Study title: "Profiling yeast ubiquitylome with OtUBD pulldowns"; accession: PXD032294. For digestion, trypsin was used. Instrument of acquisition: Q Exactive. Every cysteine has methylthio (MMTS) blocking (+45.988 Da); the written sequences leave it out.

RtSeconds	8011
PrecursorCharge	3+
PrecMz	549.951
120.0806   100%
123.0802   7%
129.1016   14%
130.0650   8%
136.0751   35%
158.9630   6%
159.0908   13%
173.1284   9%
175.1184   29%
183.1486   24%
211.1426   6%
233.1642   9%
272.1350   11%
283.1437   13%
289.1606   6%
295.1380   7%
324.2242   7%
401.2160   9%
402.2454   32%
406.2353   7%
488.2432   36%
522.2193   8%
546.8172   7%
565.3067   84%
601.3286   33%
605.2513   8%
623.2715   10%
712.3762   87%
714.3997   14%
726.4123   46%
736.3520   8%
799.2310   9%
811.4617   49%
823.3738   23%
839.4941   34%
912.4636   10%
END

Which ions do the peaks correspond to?
175.12 [y1+]; 289.16 [y2+]; 402.25 [y3+]; 565.31 [y4+]; 712.38 [y5+]; 522.22 [b4+]; 623.27 [b5+]; 736.35 [b6+]; 823.37 [b7+]; 272.14 [y2-NH3+]; 605.25 [b5-H2O+]; 120.08 [Imm-F]; 136.08 [Imm-Y]

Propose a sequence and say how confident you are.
{"KDYDTLSLFYLNR": "99%"}

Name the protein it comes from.
Y' element ATP-dependent helicase YJL225C (YJL225C, P40889), residues 130 to 142 (shared; other genes: 14).

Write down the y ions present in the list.
y1, y2, y3, y4 and y5.

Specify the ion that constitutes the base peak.
The ion Imm-F accounts for m/z 120.0806: the immonium ion of phenylalanine.

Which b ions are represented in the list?
b4, b5, b6 and b7.